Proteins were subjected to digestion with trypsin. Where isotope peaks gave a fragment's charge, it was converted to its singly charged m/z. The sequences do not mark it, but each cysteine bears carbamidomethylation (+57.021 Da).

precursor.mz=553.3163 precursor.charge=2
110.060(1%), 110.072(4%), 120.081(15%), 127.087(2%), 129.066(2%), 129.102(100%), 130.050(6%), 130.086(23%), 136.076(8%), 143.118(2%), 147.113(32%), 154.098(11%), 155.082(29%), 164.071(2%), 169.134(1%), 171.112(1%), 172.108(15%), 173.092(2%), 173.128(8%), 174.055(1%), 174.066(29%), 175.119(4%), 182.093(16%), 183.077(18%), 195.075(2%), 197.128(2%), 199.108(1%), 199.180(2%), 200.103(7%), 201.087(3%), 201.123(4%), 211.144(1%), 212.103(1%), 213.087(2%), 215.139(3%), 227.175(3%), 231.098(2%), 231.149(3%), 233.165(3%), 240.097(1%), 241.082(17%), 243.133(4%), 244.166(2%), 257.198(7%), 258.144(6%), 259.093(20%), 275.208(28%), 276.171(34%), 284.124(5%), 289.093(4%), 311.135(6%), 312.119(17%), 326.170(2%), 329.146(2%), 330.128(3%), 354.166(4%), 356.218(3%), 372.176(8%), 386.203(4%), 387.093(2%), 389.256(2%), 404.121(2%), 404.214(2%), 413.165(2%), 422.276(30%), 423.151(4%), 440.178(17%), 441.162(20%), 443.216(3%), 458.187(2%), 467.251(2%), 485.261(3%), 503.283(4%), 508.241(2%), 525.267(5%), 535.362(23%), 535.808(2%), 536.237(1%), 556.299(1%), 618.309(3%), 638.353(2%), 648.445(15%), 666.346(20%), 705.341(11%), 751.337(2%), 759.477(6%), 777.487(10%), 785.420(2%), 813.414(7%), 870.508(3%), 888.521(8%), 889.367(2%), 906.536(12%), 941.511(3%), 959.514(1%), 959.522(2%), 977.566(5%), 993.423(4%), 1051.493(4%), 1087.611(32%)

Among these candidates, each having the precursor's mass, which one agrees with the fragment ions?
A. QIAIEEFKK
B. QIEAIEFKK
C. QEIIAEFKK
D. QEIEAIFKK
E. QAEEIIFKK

Candidate E. The b and y ion matches total 5 for A, 5 for B, 5 for C, 6 for D and 12 for E.

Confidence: 99%
Fragment assignments:
| m/z | ion |
|---|---|
| 120.081 | immonium F |
| 129.102 | y1-H2O |
| 130.086 | y1-NH3 |
| 147.113 | y1 |
| 172.108 | a2 |
| 173.092 | int(AE-CO) |
| 182.093 | b2-H2O |
| 183.077 | b2-NH3 |
| 199.180 | int(II-CO) |
| 200.103 | b2 |
| 201.087 | int(AE) |
| 215.139 | int(EI-CO) |
| 227.175 | int(II) |
| 231.098 | int(EE-CO) |
| 241.082 | int(EE-H2O) |
| 243.133 | int(EI) |
| 257.198 | y2-H2O |
| 259.093 | int(EE) |
| 275.208 | y2 |
| 276.171 | int(FK) |
| 311.135 | b3-H2O |
| 312.119 | b3-NH3 |
| 329.146 | b3 |
| 330.128 | int(AEE) |
| 354.166 | int(EEI-H2O) |
| 356.218 | int(EII) |
| 372.176 | int(EEI) |
| 389.256 | int(IFK) |
| 422.276 | y3 |
| 440.178 | b4-H2O |
| 441.162 | b4-NH3 |
| 443.216 | int(AEEI) |
| 458.187 | b4 |
| 485.261 | int(EEII) |
| 503.283 | int(EIIF) |
| 535.362 | y4 |
| 648.445 | y5 |
| 666.346 | b6-H2O |
| 759.477 | y6-H2O |
| 777.487 | y6 |
| 813.414 | b7-H2O |
| 888.521 | y7-H2O |
| 906.536 | y7 |
| 941.511 | b8-H2O |
| 959.522 | b8 |
| 977.566 | y8 |